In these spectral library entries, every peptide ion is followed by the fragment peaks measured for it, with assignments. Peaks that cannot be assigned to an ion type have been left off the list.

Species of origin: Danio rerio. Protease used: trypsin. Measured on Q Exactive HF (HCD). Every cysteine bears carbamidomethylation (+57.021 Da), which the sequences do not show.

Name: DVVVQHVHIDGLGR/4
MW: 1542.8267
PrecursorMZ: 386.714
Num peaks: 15
175.118 102 y1
187.108 999 a2
215.102 101 b2
333.190 156 y12(4+)
365.196 119 int VQH
384.213 131 y7(2+)
402.247 247 y4
502.274 211 y9(2+)
517.276 164 y5
557.300 228 y10-H2O(2+)
557.794 555 y10-NH3(2+)
615.842 200 y11(2+)
630.356 146 y6
767.414 313 y7
866.486 126 y8
Probability: 99%

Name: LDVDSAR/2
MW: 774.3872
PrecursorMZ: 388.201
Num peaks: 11
158.093 52 y1-NH3
175.120 270 y1
201.124 333 a2
229.117 362 b2
246.157 62 y2
333.187 474 y3
448.216 460 y4
529.277 84 y5-H2O
547.284 999 y5
644.303 130 y6-H2O
662.312 842 y6
Probability: 99%